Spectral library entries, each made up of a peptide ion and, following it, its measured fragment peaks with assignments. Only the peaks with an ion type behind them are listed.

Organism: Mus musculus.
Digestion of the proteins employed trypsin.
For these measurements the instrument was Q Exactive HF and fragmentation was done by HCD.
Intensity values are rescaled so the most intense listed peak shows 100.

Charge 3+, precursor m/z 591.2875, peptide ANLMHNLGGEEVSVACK
1205.587 19 [y12], 978.458 45 [y10], 921.440 22 [y9], 908.442 17 [b9], 851.418 19 [b8], 794.399 25 [b7], 777.371 16 [b7-NH3], 737.347 17 [y14^2+], 735.372 62 [y7], 681.316 27 [b6],
671.825 22 [y13^2+], 664.290 18 [b6-NH3], 606.330 65 [y6], 507.261 100 [y5], 496.234 18 [int. NLMH], 420.228 27 [y4], 321.159 66 [y3], 269.106 19 [int. MH], 252.109 19 [int. HN], 250.122 40 [y2],
187.072 22 [int. GE], 186.087 87 [b2], 169.061 37 [b2-NH3], 147.113 45 [y1], 130.086 21 [y1-NH3], 129.102 36 [y1-H2O], 110.072 52 [imm(H)], 102.055 71 [imm(E)]
Confidence in the match: high